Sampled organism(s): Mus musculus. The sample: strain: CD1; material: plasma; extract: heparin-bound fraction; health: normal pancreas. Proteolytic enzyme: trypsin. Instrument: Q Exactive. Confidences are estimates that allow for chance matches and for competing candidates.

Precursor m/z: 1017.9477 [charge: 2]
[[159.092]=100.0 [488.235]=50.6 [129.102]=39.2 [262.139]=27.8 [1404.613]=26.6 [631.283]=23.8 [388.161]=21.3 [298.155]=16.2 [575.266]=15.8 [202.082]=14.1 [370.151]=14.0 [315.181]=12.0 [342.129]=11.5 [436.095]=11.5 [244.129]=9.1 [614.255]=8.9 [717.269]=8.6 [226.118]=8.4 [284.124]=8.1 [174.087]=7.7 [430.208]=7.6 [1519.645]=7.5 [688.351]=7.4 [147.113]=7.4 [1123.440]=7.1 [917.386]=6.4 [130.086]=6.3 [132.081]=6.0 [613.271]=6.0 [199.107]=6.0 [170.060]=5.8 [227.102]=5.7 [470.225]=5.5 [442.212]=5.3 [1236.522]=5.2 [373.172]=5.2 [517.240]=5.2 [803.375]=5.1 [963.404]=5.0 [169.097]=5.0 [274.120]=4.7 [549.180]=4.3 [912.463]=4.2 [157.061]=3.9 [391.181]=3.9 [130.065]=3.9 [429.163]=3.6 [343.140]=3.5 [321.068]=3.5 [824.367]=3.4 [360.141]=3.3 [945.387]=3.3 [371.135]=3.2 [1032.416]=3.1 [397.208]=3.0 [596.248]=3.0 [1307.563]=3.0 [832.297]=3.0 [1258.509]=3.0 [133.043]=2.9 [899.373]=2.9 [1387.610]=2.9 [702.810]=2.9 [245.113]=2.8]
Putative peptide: NSWKDPALC[+57.0215]C[+57.0215]DLSPEDK
Assignment confidence: very strong
Formula: C85H131N23O31S2 | Precursor mass error: -0.7 ppm
Labelled peaks:
147.113,y1 +K
262.139,y2 +D
391.181,y3 +E
488.235,y4 +P
575.266,y5 +S
688.351,y6 +L
803.375,y7 +D
963.404,y8 +C[+57.0215]
1123.440,y9 +C[+57.0215]
1236.522,y10 +L
1307.563,y11 +A
1404.613,y12 +P
702.810,y12++
1519.645,y13 +D
824.367,y14++ +K
202.082,b2 +NS
388.161,b3 +W
631.283,b5 +KD
912.463,b8 +PAL
129.102,y1-H2O
130.086,y1-NH3
244.129,y2-H2O
245.113,y2-NH3
373.172,y3-H2O
470.225,y4-H2O
370.151,b3-H2O
371.135,b3-NH3
613.271,b5-H2O
614.255,b5-NH3
174.087,a2
169.097,internal-PA
199.107,internal-PE-CO
227.102,internal-PE
274.120,internal-SW
284.124,internal-DPA
315.181,internal-WK
321.068,internal-C[+57.0215]C[+57.0215]
342.129,internal-PED
397.208,internal-DPAL
429.163,internal-SPED
430.208,internal-WKD
436.095,internal-C[+57.0215]C[+57.0215]D
442.212,internal-PALC[+57.0215]
517.240,internal-SWKD
549.180,internal-LC[+57.0215]C[+57.0215]D
717.269,internal-PALC[+57.0215]C[+57.0215]D
133.043,imm. C(cam)
159.092,imm. W